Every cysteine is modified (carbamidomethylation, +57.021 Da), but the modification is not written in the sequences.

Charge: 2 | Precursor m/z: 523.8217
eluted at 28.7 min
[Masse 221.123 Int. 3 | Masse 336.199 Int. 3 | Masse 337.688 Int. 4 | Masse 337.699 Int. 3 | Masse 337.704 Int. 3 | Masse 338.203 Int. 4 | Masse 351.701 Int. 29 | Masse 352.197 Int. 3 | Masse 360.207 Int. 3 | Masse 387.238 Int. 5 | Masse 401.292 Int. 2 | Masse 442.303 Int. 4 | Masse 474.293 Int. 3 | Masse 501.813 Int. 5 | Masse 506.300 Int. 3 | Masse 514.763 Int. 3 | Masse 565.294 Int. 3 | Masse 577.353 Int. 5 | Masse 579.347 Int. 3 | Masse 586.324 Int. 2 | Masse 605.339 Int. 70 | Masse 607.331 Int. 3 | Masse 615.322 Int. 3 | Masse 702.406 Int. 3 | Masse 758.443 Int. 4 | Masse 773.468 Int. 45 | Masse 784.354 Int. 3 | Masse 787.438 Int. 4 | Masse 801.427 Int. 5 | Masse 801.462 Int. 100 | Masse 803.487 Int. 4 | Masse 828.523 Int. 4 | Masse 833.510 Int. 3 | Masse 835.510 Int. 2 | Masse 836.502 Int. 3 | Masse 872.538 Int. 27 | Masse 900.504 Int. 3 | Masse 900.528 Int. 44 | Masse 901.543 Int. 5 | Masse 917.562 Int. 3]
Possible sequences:
  TVRTFPVVK: fairly high
Mods: none
Formula: C49H83N13O12
Share of listed intensity explained: 76%
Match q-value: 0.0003
Neutral mass: 1045.629 Da
What each peak is:
- 801.462: b7
- 605.339: b5
- 773.468: a7
- 900.528: b8
- 351.701: b6++
- 872.538: a8
- 442.303: y4
- 828.523: y7-H2O
- 221.123: b4-NH3++

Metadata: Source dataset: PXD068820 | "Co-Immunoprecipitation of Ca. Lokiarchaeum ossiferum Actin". Biological source: Candidatus Lokiarchaeum ossiferum. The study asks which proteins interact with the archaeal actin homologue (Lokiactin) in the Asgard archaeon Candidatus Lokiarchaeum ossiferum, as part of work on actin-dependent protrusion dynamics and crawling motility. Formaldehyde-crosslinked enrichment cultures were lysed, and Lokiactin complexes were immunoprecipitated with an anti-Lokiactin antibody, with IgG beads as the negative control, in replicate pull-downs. Sample conditions: material: formaldehyde-crosslinked cell lysate; treatment: anti-Lokiactin antibody pull-down; extract: immunoprecipitation, on-bead digest. The proteins were cleaved with trypsin. Mass spectrometer used: timsTOF HT.